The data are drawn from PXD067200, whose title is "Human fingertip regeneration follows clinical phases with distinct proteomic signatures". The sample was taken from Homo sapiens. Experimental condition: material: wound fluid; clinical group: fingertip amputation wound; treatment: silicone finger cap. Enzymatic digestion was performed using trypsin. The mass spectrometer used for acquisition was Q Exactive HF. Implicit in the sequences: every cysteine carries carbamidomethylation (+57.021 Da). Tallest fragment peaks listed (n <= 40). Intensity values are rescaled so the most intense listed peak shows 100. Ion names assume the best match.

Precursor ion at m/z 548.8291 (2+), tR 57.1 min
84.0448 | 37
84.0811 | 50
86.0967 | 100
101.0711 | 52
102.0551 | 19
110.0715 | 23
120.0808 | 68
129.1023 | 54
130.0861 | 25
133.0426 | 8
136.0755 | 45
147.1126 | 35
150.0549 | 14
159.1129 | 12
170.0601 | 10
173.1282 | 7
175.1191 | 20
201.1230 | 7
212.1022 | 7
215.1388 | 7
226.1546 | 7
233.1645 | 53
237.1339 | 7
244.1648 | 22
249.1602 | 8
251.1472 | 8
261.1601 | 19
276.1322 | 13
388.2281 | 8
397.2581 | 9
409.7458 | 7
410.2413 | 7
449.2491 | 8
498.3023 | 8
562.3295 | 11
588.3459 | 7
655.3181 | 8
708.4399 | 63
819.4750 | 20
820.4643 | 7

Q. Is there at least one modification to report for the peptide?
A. No, none to report.

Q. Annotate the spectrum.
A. 147.11 y1; 397.26 y3; 498.30 y4; 708.44 y6; 261.16 b2; 129.10 y1-H2O; 130.09 y1-NH3; 819.48 y7-NH3; 409.75 y7-H2O^2; 410.24 y7-NH3^2; 233.16 a2; 215.14 int(LT); 276.13 int(FQ); 449.25 int(PLTH); 84.04 imm Q-NH3; 84.08 imm K-NH3; 86.10 imm L/I; 101.07 imm Q; 110.07 imm H; 120.08 imm F

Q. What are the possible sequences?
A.
1. LFQPLTHLK (high)